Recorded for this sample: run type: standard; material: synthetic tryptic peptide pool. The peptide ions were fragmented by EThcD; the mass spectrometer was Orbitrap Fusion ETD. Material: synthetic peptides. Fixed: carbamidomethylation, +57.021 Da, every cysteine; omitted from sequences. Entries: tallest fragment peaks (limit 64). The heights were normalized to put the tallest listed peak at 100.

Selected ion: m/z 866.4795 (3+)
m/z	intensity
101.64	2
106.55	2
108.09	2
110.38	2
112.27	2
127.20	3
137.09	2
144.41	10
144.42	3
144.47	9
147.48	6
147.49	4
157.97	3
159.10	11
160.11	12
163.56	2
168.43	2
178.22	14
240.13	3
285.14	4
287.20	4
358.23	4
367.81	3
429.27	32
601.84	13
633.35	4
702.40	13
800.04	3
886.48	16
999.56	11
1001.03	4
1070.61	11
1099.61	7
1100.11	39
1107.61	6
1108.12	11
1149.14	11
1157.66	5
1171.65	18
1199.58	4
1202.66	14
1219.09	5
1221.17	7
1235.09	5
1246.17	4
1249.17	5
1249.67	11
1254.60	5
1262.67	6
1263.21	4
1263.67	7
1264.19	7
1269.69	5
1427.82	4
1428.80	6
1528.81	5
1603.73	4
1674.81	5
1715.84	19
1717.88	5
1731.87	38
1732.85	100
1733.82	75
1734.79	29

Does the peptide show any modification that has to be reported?
None to report.

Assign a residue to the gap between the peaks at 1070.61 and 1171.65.
The gap equals 101.04 and corresponds to threonine (T), which has a residue mass of 101.05.

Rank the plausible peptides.
HFVTISSPLATQIPQAVGAAYAAKR (0.99)

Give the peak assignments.
z1 (159.10); b2 (285.14); z2 (287.20); z3 (358.23); z4 (429.27); y12²⁺ (601.84); c6 (702.40); c8 (886.48); c9 (999.56); c10 (1070.61); z22²⁺ (1099.61); y22²⁺ (1107.61); y22²⁺ 13C (1108.12); z23²⁺ (1149.14); c11 (1171.65); y12 (1202.66); z14+H (1428.80)

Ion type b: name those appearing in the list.
b2.

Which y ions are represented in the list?
y12 and y22.

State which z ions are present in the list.
z1, z2, z3, z4, z22 and z23.

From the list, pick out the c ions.
c6, c8, c9, c10 and c11.